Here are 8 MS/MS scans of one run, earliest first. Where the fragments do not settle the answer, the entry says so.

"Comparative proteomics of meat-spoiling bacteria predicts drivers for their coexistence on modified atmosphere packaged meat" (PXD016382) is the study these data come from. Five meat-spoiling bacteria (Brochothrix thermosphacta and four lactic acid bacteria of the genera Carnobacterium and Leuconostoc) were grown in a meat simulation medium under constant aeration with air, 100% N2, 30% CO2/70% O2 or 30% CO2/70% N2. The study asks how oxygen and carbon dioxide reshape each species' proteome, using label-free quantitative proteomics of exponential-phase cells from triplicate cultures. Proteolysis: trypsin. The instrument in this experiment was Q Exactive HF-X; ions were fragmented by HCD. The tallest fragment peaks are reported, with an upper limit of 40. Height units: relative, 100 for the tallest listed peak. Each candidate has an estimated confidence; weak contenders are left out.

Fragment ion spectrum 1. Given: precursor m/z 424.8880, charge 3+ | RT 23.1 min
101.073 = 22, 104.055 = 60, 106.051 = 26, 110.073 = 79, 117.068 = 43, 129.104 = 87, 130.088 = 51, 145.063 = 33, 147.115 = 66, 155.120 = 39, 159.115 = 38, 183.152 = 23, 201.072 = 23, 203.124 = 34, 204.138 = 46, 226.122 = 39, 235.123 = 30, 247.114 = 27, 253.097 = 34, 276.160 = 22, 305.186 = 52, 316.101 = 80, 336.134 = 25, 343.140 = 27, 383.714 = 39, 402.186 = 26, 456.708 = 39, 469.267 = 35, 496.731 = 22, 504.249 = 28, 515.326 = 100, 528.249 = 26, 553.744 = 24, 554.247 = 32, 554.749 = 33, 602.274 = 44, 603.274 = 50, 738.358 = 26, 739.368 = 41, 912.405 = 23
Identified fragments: {"147.115": "y1 +K", "469.267": "y8++", "336.134": "b3 +ES(-h2o)H", "343.140": "b6++ +PHD", "912.405": "b8 +VQ", "456.708": "b8++", "129.104": "y1-H2O", "130.088": "y1-NH3", "504.249": "b9-H2O++", "101.073": "Imm-Q", "110.073": "Imm-H"}
Ranking:
- ES(-h2o)HPHDVQITK	very low
- E(-h2o)SHPHDVQITK	very low
The peaks do not settle the modification site.

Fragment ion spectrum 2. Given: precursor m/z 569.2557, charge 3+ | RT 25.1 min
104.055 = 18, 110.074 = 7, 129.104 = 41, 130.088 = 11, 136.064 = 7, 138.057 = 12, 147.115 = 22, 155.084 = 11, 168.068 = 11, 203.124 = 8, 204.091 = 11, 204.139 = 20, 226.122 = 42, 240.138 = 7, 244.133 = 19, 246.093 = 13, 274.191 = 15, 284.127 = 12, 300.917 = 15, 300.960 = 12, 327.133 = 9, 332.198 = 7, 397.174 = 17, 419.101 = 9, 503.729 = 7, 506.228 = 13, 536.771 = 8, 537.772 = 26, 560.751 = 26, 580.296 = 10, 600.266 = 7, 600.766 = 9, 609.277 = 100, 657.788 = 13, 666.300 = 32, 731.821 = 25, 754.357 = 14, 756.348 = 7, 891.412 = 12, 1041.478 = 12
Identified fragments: {"147.115": "y1 +K", "204.139": "y2 +G", "754.357": "y8", "891.412": "y9 +H", "503.729": "y10++ +D", "560.751": "y11++ +N", "609.277": "y12++ +P", "666.300": "y13++ +N", "731.821": "y14++ +M", "244.133": "b3 +GSV", "129.104": "y1-H2O", "130.088": "y1-NH3", "600.266": "y12-H2O++", "600.766": "y12-NH3++", "657.788": "y13-NH3++", "226.122": "b3-H2O", "246.093": "internal MN", "327.133": "internal PND", "104.055": "Imm-M", "110.074": "Imm-H"}
Ranking:
- GSVMNPNDHPH(ox)GGGEGK	low
- GSVMNPNDHP(ox)HGGGEGK	very low
The peaks do not settle the modification site.

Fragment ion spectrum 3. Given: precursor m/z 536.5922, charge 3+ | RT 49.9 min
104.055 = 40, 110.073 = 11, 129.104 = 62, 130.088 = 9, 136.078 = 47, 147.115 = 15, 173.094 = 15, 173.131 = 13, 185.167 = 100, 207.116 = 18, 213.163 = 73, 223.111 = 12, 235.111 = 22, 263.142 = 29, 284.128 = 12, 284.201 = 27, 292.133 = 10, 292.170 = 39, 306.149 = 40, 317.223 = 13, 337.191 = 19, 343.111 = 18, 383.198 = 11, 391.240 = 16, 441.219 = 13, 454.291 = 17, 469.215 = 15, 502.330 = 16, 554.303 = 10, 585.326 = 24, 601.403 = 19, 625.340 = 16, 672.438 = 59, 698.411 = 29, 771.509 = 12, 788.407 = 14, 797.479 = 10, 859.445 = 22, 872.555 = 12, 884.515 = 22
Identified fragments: {"147.115": "y1 +K", "317.223": "y3 +GL", "585.326": "y5 +MH", "698.411": "y6 +L", "797.479": "y7 +V", "884.515": "y8 +S", "343.111": "b3 +MNN(-nh3)", "129.104": "y1-H2O", "130.088": "y1-NH3", "104.055": "Imm-M", "110.073": "Imm-H", "136.078": "Imm-Y"}
Ranking:
- MNN(-nh3)MSYSVLMHGLK	low
- MN(-nh3)NMSYSVLMHGLK	very low
The peaks do not settle the modification site.

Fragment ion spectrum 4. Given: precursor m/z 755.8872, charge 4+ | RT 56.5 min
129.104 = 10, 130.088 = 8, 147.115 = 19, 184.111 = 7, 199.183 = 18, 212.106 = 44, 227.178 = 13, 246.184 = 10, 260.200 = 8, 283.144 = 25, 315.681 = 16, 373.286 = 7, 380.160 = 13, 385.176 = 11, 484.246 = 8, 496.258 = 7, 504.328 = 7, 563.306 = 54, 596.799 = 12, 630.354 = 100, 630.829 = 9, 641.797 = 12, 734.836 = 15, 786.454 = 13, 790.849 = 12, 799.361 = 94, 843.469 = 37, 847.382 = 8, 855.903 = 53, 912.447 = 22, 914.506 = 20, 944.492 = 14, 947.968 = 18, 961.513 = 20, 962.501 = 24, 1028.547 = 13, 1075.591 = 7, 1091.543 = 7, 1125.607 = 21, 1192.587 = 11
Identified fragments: {"147.115": "y1 +K", "246.184": "y2 +V", "630.354": "y6", "315.681": "y6++", "843.469": "y9 +GGV", "914.506": "y10 +A", "1028.547": "y11 +N", "1125.607": "y12 +P", "563.306": "y12++", "641.797": "b12++", "734.836": "b13++ +W", "799.361": "b14++ +E", "855.903": "b15++ +I", "912.447": "b16++ +L", "947.968": "b17++ +A", "129.104": "y1-H2O", "130.088": "y1-NH3", "790.849": "b14-NH3++", "847.382": "b15-NH3++", "184.111": "internal PN-CO", "199.183": "internal IL-CO", "212.106": "internal PN", "227.178": "internal IL", "283.144": "internal APN", "385.176": "internal PTGE", "484.246": "internal PTGEV", "496.258": "internal PNAGGV"}
Ranking:
- NNGGGHVNHTFFWEILAPNAGGVPTGEVK as its M+1 isotope	fairly high

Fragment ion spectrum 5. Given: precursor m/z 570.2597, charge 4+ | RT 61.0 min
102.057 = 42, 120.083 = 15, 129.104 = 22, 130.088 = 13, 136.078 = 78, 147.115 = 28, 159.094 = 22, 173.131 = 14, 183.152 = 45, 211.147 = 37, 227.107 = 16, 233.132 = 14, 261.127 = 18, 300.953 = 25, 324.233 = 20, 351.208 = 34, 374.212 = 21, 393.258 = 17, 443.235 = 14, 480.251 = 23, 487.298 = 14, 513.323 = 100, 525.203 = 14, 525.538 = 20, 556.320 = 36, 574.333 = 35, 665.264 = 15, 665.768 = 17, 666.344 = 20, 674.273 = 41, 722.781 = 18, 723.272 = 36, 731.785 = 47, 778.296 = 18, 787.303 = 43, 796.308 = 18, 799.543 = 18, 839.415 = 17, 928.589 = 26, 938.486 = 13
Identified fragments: {"147.115": "y1 +K", "351.208": "y3 +GF", "480.251": "y4 +E", "674.273": "y11++", "731.785": "y12++ +D", "796.308": "y13++ +E", "261.127": "b2 +YP", "374.212": "b3 +I", "487.298": "b4 +I", "574.333": "b5 +S", "129.104": "y1-H2O", "130.088": "y1-NH3", "665.264": "y11-H2O++", "722.781": "y12-H2O++", "723.272": "y12-NH3++", "787.303": "y13-H2O++", "556.320": "b5-H2O", "233.132": "a2", "183.152": "internal PI-CO", "211.147": "internal PI", "324.233": "internal PII", "102.057": "Imm-E", "120.083": "Imm-F", "136.078": "Imm-Y", "159.094": "Imm-W", "665.768": "y11-H2O++ iso1"}
Ranking:
- YPIISIEDGLDENDWEGFK plus a calcium ion in place of two protons (+37.947 Da), site not determined	fairly high
Taxon: Carnobacterium divergens

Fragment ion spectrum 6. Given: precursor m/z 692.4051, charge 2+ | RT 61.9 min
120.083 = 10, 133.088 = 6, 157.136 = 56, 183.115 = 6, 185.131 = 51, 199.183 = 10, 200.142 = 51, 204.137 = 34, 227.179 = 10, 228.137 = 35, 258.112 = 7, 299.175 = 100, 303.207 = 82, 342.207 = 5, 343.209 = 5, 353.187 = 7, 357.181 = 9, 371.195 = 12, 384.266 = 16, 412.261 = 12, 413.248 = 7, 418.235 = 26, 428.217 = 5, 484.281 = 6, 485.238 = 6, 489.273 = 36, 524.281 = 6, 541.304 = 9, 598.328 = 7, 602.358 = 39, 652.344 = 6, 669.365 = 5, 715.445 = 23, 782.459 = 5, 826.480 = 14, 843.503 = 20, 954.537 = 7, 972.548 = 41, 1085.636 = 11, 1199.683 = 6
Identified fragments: none
Ranking: not identified

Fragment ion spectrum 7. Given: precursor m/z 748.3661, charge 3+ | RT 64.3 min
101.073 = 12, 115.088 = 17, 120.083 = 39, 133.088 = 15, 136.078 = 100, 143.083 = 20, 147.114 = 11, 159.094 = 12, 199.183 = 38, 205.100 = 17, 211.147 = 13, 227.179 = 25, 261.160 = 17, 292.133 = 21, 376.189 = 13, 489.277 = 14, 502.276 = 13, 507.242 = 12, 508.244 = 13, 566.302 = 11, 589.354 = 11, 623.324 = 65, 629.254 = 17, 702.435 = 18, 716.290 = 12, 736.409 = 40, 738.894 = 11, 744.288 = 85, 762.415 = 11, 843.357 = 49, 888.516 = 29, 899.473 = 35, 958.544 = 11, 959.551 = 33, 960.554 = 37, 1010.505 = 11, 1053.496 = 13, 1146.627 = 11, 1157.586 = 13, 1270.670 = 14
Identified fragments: {"147.114": "y1 +K", "566.302": "y5", "623.324": "y6 +G", "736.409": "y7 +L", "899.473": "y8 +Y", "143.083": "b2 +AA", "629.254": "b6", "744.288": "b7 +D", "843.357": "b8 +V", "1053.496": "b10 +PL", "1010.505": "y9-NH3", "115.088": "a2", "716.290": "a7", "205.100": "internal GF", "211.147": "internal PL", "292.133": "internal YQ", "502.276": "internal PLYQ", "101.073": "Imm-Q", "120.083": "Imm-F", "136.078": "Imm-Y"}
Ranking:
- AAADYLDVPLYQYLGGFNTK, carrying an aluminium ion in place of three protons (+23.958 Da) at an undetermined site	fairly high

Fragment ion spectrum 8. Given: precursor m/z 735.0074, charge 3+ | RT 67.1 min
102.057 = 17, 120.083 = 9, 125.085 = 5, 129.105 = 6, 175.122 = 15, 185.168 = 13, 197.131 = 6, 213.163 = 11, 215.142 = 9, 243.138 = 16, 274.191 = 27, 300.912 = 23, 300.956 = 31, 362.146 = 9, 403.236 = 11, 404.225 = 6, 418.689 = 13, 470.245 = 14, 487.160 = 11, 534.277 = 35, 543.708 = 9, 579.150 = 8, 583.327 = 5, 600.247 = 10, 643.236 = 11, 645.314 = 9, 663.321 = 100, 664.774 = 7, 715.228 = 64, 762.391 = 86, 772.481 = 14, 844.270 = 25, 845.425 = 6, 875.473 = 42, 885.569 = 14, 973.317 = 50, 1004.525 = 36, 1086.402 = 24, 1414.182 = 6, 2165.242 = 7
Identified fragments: {"175.122": "y1 +R", "274.191": "y2 +V", "403.236": "y3 +E", "534.277": "y4 +M", "663.321": "y5 +E", "762.391": "y6 +V", "875.473": "y7 +L", "1004.525": "y8 +E", "715.228": "b6", "844.270": "b7 +E", "973.317": "b8 +E", "1086.402": "b9 +L", "645.314": "y5-H2O", "185.168": "internal LV-CO", "213.163": "internal LV", "215.142": "internal EL-CO", "243.138": "internal EL", "362.146": "internal M(ox)VD", "102.057": "Imm-E"}
Ranking:
- VDM(ox)VDDEELLELVEMEVR, carrying an aluminium ion in place of three protons (+23.958 Da) at an undetermined site	fairly high